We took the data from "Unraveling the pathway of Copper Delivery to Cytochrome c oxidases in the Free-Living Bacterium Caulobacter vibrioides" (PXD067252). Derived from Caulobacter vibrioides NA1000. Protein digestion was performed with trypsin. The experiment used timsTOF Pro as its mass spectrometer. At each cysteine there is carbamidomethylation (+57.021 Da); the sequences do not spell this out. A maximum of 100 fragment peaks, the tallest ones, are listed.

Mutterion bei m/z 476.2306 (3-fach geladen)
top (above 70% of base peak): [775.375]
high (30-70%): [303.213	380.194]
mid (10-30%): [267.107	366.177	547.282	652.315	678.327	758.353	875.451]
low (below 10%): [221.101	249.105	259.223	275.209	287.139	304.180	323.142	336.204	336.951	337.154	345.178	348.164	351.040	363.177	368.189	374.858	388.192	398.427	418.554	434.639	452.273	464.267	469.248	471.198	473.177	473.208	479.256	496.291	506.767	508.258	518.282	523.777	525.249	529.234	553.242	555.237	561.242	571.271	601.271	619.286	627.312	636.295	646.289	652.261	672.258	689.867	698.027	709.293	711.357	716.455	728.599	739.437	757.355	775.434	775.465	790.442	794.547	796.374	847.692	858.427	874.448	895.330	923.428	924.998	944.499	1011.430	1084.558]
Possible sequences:
1. [+42.0106]-MIEHVPMEDKR | near certain
Formula: C60H99N17O19S2 | Theoretical neutral mass: 1425.6745 Da | Precursor error: -3.1 ppm | Bonds covered: 7 of 10 | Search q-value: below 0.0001 | Protein's organism: Caulobacter vibrioides | Precursor neutral mass: 1425.670 Da | Order not fixed by the main ion series: E3-H4, E8-D9, K10-R11
Peaks accounted for:
303.213 → y2
547.282 → y4
678.327 → y5
775.375 → y6
388.192 → y6 2+
874.448 → y7
627.312 → y10 2+
287.139 → b2
553.242 → b4
652.315 → b5
757.355 → y6-H2O
758.353 → y6-NH3
366.177 → b6-H2O 2+
525.249 → a4
267.107 → int. EH
380.194 → int. IEH